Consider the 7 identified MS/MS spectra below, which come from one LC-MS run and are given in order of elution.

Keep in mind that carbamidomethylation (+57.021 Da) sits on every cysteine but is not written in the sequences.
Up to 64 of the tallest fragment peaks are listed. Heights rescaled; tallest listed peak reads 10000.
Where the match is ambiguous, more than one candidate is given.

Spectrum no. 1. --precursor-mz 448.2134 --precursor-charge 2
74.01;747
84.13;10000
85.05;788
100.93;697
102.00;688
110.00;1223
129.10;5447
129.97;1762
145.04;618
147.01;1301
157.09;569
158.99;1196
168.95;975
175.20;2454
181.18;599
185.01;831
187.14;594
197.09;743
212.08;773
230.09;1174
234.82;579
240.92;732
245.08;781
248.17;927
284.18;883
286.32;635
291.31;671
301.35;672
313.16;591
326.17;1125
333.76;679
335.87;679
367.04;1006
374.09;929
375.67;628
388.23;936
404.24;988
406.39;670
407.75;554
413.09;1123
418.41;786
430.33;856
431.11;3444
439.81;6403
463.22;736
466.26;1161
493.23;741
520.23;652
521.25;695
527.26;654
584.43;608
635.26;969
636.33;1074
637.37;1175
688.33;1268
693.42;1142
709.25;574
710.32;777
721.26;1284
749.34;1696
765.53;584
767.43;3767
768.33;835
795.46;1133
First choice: KGDESMTK, secure
Annotation: y1-H2O at 129.10; y1 at 147.01; b2-NH3 at 168.95; y2-H2O at 230.09; y2 at 248.17; b3-NH3 at 284.18; b3 at 301.35; b4-NH3 at 413.09; b4 at 430.33; y4 at 466.26; y6 at 710.32; b7 at 749.34; y7 at 767.43; y7 iso1 at 768.33

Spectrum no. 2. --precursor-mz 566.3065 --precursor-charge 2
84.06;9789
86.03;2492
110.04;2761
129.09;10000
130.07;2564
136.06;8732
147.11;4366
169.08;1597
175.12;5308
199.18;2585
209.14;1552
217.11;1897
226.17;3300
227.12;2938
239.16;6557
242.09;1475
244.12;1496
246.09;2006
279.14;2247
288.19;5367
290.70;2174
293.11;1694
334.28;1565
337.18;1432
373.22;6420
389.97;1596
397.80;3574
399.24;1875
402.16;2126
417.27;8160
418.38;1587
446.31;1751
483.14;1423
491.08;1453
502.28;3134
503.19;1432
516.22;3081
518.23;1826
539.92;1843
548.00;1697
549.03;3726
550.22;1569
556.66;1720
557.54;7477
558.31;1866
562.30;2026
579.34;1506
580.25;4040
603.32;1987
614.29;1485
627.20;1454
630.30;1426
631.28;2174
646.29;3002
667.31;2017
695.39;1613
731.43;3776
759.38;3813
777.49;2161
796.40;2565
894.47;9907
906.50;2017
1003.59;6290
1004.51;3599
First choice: KPEYLQPEK, secure
Annotation: Imm-L/I at 86.03; y1-H2O at 129.09; Imm-Y at 136.06; y1 at 147.11; b2-NH3 at 209.14; b2 at 226.17; b3-H2O at 337.18; y3 at 373.22; y8²⁺ at 502.28; b4 at 518.23; prec-H2O²⁺ at 557.54; a5 at 603.32; y5 or b5-NH3 at 614.29; b5 at 631.28; b6 at 759.38; y6 at 777.49; y7 at 906.50; y8 at 1003.59; y8 iso1 at 1004.51

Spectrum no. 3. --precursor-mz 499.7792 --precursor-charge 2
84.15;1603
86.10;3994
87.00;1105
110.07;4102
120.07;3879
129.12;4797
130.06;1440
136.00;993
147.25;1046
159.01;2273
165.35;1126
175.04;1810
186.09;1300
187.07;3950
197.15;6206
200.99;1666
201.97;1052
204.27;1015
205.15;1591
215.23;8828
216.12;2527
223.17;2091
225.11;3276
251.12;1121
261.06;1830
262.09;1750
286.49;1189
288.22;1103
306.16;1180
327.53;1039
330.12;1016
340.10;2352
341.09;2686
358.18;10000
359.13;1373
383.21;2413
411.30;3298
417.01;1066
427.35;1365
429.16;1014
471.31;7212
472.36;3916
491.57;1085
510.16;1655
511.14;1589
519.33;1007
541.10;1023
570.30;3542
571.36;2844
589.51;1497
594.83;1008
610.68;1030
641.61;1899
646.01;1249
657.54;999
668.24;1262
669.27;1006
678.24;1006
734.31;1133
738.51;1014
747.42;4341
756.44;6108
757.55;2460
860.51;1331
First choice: EIDAVLPNK, secure
Annotation: Imm-L/I at 86.10; y1-H2O at 129.12; y1 at 147.25; a2 at 215.23; b2-H2O at 225.11; y2 at 261.06; a3 at 330.12; b3-H2O or y3-H2O at 340.10; y3 or b3 at 358.18; b4-H2O at 411.30; b4 at 429.16; y4 at 471.31; y5 at 570.30; y6 or b6 at 641.61; b7 at 738.51; y7 at 756.44; y7 iso1 at 757.55

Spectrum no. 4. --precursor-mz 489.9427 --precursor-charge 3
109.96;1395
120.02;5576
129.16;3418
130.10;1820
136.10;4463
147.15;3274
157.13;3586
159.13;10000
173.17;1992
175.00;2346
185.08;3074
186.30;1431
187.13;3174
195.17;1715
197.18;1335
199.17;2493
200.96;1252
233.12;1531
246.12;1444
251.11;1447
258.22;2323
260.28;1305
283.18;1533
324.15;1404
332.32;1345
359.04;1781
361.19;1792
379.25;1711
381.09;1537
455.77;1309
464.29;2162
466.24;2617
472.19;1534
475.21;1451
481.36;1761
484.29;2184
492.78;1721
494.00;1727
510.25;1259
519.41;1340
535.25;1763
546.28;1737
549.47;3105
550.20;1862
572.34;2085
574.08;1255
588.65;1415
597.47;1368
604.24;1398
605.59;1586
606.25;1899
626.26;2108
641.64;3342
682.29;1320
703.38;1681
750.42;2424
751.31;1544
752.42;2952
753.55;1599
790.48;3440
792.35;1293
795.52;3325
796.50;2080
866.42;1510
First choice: SVAIIGHSMGGLVAR, secure
Annotation: Imm-H at 109.96; y1-H2O at 157.13; a2 at 159.13; y3²⁺ at 173.17; y1 at 175.00; b2 at 187.13; y2 at 246.12; b3 or y5²⁺ at 258.22; y9²⁺ at 464.29; b5 at 484.29; y10²⁺ at 492.78; y11²⁺ at 549.47; y6 at 572.34; y13²⁺ at 641.64; y7 at 703.38; y8 at 790.48

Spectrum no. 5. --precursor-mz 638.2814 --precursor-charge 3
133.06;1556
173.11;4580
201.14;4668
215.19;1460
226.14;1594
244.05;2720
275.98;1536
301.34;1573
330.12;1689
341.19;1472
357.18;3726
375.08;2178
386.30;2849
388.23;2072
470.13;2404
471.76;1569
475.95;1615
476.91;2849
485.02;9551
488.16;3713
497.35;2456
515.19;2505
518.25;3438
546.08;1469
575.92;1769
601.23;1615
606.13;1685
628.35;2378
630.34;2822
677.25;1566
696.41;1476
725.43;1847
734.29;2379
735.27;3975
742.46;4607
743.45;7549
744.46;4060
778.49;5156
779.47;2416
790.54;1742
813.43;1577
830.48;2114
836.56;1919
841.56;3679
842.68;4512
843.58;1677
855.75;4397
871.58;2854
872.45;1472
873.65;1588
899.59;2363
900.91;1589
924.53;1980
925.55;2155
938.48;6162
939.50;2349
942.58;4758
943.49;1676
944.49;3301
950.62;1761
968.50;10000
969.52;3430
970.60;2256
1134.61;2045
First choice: MDAGIICDVCTCELQK, probable
Annotation: b4-H2O at 357.18; b4 at 375.08; y3 at 388.23; b5 or b9²⁺ at 488.16; b6 at 601.23; y5 at 677.25; b7-H2O at 743.45; b7-H2O iso1 at 744.46; y6 at 778.49; y6 iso1 at 779.47; y7 at 938.48; y7 iso1 at 939.50

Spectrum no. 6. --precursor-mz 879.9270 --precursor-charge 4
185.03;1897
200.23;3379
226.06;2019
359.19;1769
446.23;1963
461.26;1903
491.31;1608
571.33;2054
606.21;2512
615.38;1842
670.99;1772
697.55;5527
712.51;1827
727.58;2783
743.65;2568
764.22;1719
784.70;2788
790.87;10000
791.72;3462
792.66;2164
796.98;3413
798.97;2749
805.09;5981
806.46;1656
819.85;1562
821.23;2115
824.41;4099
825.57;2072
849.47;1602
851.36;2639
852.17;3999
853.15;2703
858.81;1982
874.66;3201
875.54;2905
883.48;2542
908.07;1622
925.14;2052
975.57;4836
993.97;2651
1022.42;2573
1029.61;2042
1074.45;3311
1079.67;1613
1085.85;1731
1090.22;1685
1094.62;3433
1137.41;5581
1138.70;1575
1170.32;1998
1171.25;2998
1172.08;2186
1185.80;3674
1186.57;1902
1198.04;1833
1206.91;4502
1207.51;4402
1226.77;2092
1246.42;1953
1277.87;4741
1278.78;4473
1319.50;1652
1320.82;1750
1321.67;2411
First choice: LSTMQDSLSPSPPVSSHPLDGDGHVSLETVSPDK, probable
Annotation: y3 at 359.19; y4 at 446.23; y23³⁺ at 790.87; y24³⁺ at 819.85; y25³⁺ at 852.17; y17²⁺ at 883.48; b18²⁺ at 925.14; y9 at 975.57; y10 at 1074.45; y22²⁺ at 1137.41; y23²⁺ at 1185.80; y25²⁺ at 1277.87

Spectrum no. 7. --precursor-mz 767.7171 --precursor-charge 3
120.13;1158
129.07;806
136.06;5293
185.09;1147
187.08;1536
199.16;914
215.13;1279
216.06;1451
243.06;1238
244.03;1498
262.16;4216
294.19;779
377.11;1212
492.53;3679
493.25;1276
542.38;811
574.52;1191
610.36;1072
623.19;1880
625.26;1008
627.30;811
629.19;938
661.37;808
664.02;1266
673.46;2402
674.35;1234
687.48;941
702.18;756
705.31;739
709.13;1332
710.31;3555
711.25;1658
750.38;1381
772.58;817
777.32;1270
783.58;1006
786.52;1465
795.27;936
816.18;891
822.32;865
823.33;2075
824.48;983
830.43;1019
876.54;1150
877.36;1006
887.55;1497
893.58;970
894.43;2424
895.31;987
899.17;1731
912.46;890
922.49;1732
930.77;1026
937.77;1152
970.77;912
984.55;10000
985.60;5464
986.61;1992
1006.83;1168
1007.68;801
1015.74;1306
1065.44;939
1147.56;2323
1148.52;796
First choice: NEYSMSTVLEYPTIGQLIDK, secure
Annotation: Imm-Y at 136.06; a2 at 216.06; b2 at 244.03; y2 at 262.16; y10²⁺ at 574.52; b5 at 625.26; y6 at 673.46; y6 iso1 at 674.35; y7 at 786.52; b7-H2O or y14²⁺ at 795.27; y8 at 887.55; b8-H2O at 894.43; b8-H2O iso1 at 895.31; b8 at 912.46; y9 at 984.55; y9 iso1 at 985.60; y10 at 1147.56; y10 iso1 at 1148.52

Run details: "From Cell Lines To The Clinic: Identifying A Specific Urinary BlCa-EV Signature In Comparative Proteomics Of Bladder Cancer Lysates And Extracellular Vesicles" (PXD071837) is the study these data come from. Species of origin: Homo sapiens. The protein sample was treated with trypsin for digestion. Acquisition: HCD on Orbitrap Eclipse. Fragment tolerance: 0.5 m/z.